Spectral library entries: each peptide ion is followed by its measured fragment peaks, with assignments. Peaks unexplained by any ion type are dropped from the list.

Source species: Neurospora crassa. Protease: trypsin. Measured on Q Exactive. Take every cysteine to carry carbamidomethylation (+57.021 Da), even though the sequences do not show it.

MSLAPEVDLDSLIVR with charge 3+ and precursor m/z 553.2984
104.053 233 "immonium M",
158.093 113 "y1-NH3",
175.119 716 "y1",
201.070 116 "b2-H2O",
219.080 147 "b2",
257.161 129 "y2-NH3",
274.188 201 "y2",
298.140 217 "APE internal",
314.154 436 "b3-H2O",
314.208 161 "SLI internal",
316.151 127 "LDS internal",
326.172 287 "PEV internal",
332.164 299 "b3",
375.205 92 "a4",
387.272 484 "y3",
403.202 281 "b4",
441.198 641 "PEVD internal",
500.359 201 "y4",
587.389 923 "y5",
629.296 108 "b6",
684.405 141 "y6-H2O",
702.415 1000 "y6",
815.500 259 "y7",
930.531 338 "y8"
Est. probability: 99%

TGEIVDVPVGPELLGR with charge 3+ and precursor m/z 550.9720
102.056 155 "immonium E",
158.093 174 "y1-NH3",
159.077 288 "b2",
175.119 1000 "y1",
254.151 157 "PVG internal",
284.126 156 "GPE internal",
288.118 320 "b3",
328.188 119 "IVD internal",
342.707 143 "y6++",
345.226 154 "y3",
401.203 165 "b4",
458.311 268 "y4",
587.358 184 "y5",
615.301 167 "b6",
684.408 314 "y6",
741.427 714 "y7",
840.502 276 "y8",
937.547 198 "y9"
Est. probability: 98%

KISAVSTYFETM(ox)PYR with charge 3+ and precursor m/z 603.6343
102.055 73 "immonium E",
120.081 1000 "immonium F",
136.076 994 "immonium Y",
158.093 46 "y1-NH3",
171.113 51 "AV internal",
175.119 348 "y1",
214.191 46 "a2",
233.128 57 "PY-CO internal",
249.123 84 "FE-CO internal",
258.145 39 "SAV internal",
261.123 48 "PY internal",
277.119 89 "FE internal",
400.254 55 "b4",
418.207 115 "y3-NH3",
435.237 497 "y3",
471.328 61 "a5",
499.327 83 "b5",
518.273 100 "y4-CH4SO",
568.343 48 "b6-H2O",
582.270 82 "y4",
586.352 43 "b6",
619.320 309 "y5-CH4SO",
669.394 115 "b7-H2O",
683.317 152 "y5",
687.407 96 "b7",
748.363 277 "y6-CH4SO",
812.360 132 "y6",
850.475 117 "b8",
895.432 236 "y7-CH4SO",
959.425 40 "y7"
Est. probability: 99%

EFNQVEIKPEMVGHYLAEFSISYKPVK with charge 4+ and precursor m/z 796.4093
101.071 70 "immonium Q",
102.056 103 "a1",
110.072 333 "immonium H",
120.081 841 "immonium F",
129.103 1000 "y1-H2O",
130.087 134 "y1-NH3",
136.076 269 "immonium Y",
147.113 244 "y1",
167.093 65 "GH-CO internal",
169.134 265 "PV-CO internal",
173.129 97 "SI-CO internal",
195.088 66 "GH internal",
197.129 293 "PV internal",
201.124 106 "SI internal",
227.103 65 "PE internal",
229.118 130 "VE internal",
243.109 251 "NQ internal",
246.181 75 "y2",
249.124 449 "a2",
259.108 210 "b2-H2O",
277.118 86 "b2",
292.166 87 "YK internal",
325.225 113 "y3-H2O",
342.177 68 "NQV internal",
343.234 663 "y3",
373.151 285 "b3-H2O",
390.177 138 "FNQ internal",
471.328 109 "y4",
501.209 165 "b4-H2O",
519.220 74 "b4",
600.278 92 "b5-H2O",
634.394 112 "y5",
651.288 80 "PEMVGH internal",
721.427 414 "y6",
834.517 95 "y7",
921.541 170 "y8",
1049.508 87 "b18-NH3++",
1068.621 91 "y9",
1098.062 102 "y19++",
1268.693 109 "y11"
Est. probability: 99%